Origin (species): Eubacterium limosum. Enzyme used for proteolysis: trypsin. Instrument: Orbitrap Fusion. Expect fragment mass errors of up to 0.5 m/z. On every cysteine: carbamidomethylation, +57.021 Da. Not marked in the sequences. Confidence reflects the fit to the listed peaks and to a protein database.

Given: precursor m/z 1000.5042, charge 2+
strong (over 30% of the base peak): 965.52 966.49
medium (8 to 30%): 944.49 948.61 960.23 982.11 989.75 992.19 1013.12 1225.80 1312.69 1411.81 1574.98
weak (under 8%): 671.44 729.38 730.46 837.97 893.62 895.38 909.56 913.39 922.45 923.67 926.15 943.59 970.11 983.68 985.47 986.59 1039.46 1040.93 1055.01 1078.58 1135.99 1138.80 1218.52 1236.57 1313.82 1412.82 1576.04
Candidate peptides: {"NPDVYVSFFTTPDEIKK": 0.99}
Molecular formula: C93H138N20O29; Calculated mass: 1998.9939 Da; Precursor error: -0.0 ppm; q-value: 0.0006
Ion assignments: 729.38 -> y6, 1078.58 -> y9 +FTT, 1225.80 -> y10 +F, 1312.69 -> y11 +S, 1411.81 -> y12 +V, 1574.98 -> y13 +Y, 943.59 -> y16++ +PDV, 922.45 -> b8, 671.44 -> b6-NH3, 1313.82 -> y11 isotope, 1412.82 -> y12 isotope, 1576.04 -> y13 isotope